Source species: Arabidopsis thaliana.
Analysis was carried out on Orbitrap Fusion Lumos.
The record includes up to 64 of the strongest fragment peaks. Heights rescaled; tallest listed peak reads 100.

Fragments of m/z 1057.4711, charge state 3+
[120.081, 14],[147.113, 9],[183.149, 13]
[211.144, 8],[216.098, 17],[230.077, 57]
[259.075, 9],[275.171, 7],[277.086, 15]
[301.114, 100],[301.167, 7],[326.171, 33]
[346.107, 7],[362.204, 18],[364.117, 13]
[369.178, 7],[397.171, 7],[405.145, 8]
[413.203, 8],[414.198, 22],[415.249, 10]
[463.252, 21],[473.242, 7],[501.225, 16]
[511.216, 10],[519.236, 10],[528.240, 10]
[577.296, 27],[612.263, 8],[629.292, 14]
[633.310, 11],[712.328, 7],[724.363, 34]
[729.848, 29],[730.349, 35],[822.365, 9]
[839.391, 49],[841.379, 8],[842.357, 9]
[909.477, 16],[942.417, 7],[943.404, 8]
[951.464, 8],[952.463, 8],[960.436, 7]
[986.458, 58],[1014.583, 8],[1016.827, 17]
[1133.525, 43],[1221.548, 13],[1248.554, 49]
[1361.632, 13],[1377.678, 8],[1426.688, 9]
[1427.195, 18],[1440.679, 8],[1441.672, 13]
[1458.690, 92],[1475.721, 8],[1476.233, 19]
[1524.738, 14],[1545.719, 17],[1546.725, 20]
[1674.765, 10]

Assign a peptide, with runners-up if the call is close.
{"DNALNTTETNFQM(+15.99)ESPLDFFDFNTSQK": 0.99}

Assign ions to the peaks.
301.114 b(3) | 1458.690 y(12) | 986.458 y(8) | 230.077 b(2) | 1248.554 y(10) | 839.391 y(7) | 1133.525 y(9) | 730.349 y(12)(2+)+i | 724.363 y(6) | 326.171 internal PLD | 729.848 y(12)(2+) | 577.296 y(5) | 414.198 b(4) | 463.252 y(4) | 1546.725 y(13)+i | 362.204 y(3) | 216.098 internal NT | 1545.719 y(13) | 277.086 internal M(+15.99)E | 629.292 b(6) | 120.081 F immonium | 1441.672 y(12)-NH3 | 183.149 internal PL-CO | 364.117 internal M(+15.99)ES | 1361.632 y(11) | 1221.548 b(11) | 1674.765 y(14) | 511.216 b(5)-NH3 | 528.240 b(5) | 259.075 internal M(+15.99)E-H2O | 822.365 y(7)-NH3 | 147.113 y(1) | 842.357 b(8)-NH3 | 211.144 internal PL | 612.263 b(6)-NH3 | 943.404 b(9)-NH3 | 413.203 internal SPLD | 405.145 internal QM(+15.99)E | 1440.679 y(12)-H2O | 942.417 b(9)-H2O | 960.436 b(9) | 712.328 b(7)-H2O | 275.171 y(2) | 346.107 internal M(+15.99)ES-H2O | 473.242 internal PLDF | 397.171 b(4)-NH3

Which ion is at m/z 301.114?
m/z 301.114 is assigned as b(3), that is, the first 3 residues (DNA), charge 1+.

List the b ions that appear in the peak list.
b2, b3, b4, b5, b6, b9 and b11.

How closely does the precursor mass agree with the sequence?
The error is +2.9 ppm relative to the theoretical m/z of 1057.4680.

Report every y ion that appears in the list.
y1, y2, y3, y4, y5, y6, y7, y8, y9, y10, y11, y12, y13 and y14.